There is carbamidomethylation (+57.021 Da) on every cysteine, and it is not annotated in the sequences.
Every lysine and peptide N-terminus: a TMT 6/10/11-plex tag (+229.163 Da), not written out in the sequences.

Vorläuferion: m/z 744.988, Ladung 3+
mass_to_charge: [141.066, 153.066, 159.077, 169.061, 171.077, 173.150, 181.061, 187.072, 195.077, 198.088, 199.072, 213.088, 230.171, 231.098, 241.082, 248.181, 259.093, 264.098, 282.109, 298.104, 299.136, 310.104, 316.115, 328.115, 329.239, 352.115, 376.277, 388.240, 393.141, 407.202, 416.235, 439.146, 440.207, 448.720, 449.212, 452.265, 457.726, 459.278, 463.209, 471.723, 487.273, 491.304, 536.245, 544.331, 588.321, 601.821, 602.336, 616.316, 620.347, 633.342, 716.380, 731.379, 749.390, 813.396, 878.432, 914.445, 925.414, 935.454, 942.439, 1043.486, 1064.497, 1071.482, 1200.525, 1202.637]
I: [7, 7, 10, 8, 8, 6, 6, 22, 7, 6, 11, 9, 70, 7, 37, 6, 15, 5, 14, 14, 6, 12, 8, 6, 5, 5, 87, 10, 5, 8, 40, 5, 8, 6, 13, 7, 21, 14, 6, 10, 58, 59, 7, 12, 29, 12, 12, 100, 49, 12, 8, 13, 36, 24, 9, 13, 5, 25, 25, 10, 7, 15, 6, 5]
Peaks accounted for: y1+ +K = 376.28, y2+ +D = 491.30, y3+ +E = 620.35, y4+ +E = 749.39, y5+ +E = 878.43, y6+ +G = 935.45, y7+ +E = 1064.50, b2+ +GE = 416.24, b3+ +A = 487.27, b4+ +E = 616.32, y3-H2O+ = 602.34, y4-H2O+ = 731.38, b6-H3PO4+ = 813.40, b7-H3PO4+ = 942.44, b8-H3PO4+ = 1071.48, b9-H3PO4+ = 1200.53, a2+ = 388.24, a3+ = 459.28, a4+ = 588.32, internal-EG-CO = 159.08, internal-EG-H2O = 169.06, internal-EG = 187.07, internal-EE-CO = 231.10, internal-EE-H2O = 241.08, internal-EE = 259.09, internal-EEG-H2O = 298.10, internal-EEG = 316.12, cleaved tag = 230.17
Assignment: GEAEQS[+79.9663]EEEGEEEDK (very high)
Modifications: phosphorylation on S6
Bonds covered: 10 of 14
Protein: Microtubule-associated protein 1B (Map1b, P14873)
Stretches of unproven order: G1-E2, Q5-E8

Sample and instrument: The sample was prepared from Mus musculus. Recorded for this sample: strain: C57BL/6J; material: pancreatic islets.